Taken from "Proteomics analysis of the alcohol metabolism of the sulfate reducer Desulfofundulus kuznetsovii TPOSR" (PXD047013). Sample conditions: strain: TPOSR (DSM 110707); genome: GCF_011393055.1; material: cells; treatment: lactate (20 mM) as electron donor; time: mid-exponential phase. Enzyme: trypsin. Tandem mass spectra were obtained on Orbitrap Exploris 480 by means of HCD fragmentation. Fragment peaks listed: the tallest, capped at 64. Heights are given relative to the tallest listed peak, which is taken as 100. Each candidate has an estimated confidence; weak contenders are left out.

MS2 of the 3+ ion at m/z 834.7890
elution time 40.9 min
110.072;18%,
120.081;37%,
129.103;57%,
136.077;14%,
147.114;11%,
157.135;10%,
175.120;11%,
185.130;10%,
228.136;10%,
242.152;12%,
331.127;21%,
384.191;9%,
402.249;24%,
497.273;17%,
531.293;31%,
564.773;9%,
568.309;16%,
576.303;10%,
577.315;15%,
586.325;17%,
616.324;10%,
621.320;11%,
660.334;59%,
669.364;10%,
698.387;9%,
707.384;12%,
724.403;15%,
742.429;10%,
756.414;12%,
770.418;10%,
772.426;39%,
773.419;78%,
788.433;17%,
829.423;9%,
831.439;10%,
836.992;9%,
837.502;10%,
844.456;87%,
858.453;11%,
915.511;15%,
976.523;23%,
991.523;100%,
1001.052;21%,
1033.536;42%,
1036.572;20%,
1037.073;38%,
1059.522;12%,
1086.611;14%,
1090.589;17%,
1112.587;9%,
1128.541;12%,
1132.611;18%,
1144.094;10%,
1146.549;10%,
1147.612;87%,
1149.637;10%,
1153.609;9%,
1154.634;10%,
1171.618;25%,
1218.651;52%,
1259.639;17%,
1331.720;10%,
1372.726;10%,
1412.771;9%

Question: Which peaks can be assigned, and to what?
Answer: 120.081 [immonium F], 157.135 [AI-CO internal], 175.120 [y1], 185.130 [AI internal], 228.136 [AGV internal], 242.152 [IAG internal], 384.191 [PGGTA internal], 402.249 [y4], 497.273 [PGGTAI internal], 531.293 [y5], 577.315 [b12-H2O 2+], 660.334 [y6], 756.414 [b16 2+], 770.418 [b7-H2O], 773.419 [y7], 788.433 [b7], 844.456 [y8], 991.523 [y9], 1090.589 [y10], 1147.612 [y11], 1153.609 [b12-H2O], 1171.618 [b12], 1218.651 [y12], 1331.720 [y13], 1412.771 [b15]

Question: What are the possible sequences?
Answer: LKNMVTTPGGTAIAGVFALEEGGLR
Reliability: firm, 99%